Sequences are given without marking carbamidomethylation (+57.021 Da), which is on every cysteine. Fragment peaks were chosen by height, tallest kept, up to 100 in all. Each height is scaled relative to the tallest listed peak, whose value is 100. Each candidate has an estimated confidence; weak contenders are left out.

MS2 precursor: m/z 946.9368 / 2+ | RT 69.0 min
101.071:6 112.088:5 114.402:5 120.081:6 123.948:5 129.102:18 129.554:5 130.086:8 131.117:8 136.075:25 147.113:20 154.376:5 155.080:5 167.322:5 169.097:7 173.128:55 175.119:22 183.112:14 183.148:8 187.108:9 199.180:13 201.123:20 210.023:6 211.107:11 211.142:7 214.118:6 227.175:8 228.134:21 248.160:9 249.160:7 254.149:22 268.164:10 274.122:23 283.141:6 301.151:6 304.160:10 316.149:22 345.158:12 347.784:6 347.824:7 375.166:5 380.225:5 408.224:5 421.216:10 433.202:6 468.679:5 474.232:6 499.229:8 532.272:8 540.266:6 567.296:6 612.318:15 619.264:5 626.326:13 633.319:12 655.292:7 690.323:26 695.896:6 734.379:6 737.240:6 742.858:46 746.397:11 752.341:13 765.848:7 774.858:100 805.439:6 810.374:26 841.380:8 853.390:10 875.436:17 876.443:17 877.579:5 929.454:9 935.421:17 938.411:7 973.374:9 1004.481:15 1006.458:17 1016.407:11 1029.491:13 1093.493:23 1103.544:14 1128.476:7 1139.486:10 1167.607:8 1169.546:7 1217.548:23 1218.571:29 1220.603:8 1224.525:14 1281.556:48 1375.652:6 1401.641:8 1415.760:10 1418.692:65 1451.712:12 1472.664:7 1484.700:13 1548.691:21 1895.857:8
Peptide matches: {"LCAPGIGMSAGSTPGDVM[+15.9949]R": "99%"}
Modified residues: oxidation on M18
Chemical formula: C76H129N23O27S3
Theoretical neutral mass: 1891.8590 Da
Explained intensity: 40%
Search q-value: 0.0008
Fragment assignments: 175.119 is y(1), 421.216 is y(3), 690.323 is y(6), 935.421 is y(9), 1006.458 is y(10), 1093.493 is y(11), 1224.525 is y(12), 1281.556 is y(13), 1548.691 is y(16), 774.858 is y(16)^2, 810.374 is y(17)^2, 274.122 is b(2), 345.158 is b(3), 499.229 is b(5), 612.318 is b(6), 1472.664 is b(16), 626.326 is y(6)-CH4SO, 1029.491 is y(11)-CH4SO, 1217.548 is y(13)-CH4SO, 742.858 is y(16)-CH4SO^2, 765.848 is y(16)-H2O^2, 938.411 is precursor-NH3^2, 228.134 is internal GIG, 268.164 is internal PGI, 112.088 is imm R-NH3

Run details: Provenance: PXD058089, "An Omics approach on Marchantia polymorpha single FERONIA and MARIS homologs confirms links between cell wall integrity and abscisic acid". Sample origin: Marchantia polymorpha. Experimental condition: run type: fraction series; material: thallus with rhizoids; pooled conditions: Tak-1, Tak-2, Mpfer-1, Mpmri-1; extract: strong cation exchange fractionation; fraction: SCX fraction 5. Proteolysis: trypsin. Instrument: Q Exactive Plus; fragmentation: HCD.